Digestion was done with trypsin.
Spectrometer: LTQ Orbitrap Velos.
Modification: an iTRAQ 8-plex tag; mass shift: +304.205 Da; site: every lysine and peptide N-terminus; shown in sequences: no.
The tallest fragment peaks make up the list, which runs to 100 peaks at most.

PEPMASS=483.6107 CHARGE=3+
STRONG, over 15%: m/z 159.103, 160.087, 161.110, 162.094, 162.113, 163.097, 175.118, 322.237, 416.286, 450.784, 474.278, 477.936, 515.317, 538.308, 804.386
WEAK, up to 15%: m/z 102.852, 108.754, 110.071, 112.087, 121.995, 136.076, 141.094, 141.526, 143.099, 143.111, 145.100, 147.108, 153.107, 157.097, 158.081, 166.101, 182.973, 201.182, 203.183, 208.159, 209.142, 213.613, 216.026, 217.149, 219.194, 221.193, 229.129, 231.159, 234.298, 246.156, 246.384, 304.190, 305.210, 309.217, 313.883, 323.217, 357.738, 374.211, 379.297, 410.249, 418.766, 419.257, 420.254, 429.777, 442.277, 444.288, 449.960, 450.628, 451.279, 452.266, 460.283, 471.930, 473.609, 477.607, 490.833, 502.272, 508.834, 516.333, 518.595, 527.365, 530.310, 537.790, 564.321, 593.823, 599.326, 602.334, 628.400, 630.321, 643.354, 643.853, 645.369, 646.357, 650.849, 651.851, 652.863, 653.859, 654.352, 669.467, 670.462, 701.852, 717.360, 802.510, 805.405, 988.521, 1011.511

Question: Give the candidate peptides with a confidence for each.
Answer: RALSSQQQAR, probability 99%

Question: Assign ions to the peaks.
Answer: 112.087 is imm R-17, 175.118 is y1, 229.129 is y2-17, 231.159 is b1(2+), 246.156 is y2, 305.210 is intact tag, 323.217 is b3(2+), 374.211 is y3, 410.249 is b5(2+), 474.278 is b6(2+), 477.607 is p-18(3+), 477.936 is p-17(3+), 502.272 is y4, 515.317 is b2-17, 538.308 is b7(2+), 593.823 is b8-17(2+), 602.334 is b8(2+), 628.400 is b3-17, 630.321 is y5, 717.360 is y6, 804.386 is y7, 988.521 is y9